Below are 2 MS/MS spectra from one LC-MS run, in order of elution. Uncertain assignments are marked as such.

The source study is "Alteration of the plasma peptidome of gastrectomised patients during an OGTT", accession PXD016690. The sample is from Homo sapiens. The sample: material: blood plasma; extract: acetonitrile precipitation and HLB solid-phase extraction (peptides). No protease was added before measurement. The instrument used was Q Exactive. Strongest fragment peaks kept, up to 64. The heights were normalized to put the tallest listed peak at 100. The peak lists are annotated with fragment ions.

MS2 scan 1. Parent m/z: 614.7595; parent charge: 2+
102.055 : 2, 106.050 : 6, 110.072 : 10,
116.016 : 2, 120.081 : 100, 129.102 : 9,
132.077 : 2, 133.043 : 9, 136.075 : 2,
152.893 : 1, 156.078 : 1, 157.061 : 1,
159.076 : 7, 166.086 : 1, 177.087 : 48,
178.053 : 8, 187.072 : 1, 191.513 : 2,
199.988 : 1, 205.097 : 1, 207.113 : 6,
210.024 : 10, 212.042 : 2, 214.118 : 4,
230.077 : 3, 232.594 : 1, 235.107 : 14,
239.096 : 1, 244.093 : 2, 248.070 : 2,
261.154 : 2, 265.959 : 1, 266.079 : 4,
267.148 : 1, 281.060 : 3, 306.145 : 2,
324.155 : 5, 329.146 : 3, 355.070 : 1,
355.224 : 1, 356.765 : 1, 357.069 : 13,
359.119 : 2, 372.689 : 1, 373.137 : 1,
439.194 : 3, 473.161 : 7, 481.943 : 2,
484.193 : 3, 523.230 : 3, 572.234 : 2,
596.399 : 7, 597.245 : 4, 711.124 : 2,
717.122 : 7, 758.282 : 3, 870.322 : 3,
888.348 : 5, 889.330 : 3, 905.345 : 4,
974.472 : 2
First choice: no peptide assigned

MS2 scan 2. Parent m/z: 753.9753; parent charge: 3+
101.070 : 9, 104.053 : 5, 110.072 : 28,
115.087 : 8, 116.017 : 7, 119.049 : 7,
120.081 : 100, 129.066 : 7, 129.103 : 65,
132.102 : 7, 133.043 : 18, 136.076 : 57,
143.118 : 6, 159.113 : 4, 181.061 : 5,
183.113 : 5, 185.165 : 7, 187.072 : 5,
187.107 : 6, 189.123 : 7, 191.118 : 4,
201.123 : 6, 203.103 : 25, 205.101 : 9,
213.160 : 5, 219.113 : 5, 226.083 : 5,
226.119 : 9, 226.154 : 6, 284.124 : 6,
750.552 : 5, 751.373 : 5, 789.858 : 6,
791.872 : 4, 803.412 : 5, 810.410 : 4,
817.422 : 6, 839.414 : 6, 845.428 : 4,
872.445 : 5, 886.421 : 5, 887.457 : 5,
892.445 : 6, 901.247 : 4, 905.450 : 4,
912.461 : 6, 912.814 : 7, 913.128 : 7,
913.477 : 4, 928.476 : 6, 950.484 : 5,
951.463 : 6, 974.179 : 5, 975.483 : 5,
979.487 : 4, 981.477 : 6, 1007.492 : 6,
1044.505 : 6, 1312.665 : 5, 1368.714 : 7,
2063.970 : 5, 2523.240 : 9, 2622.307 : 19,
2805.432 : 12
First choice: not identified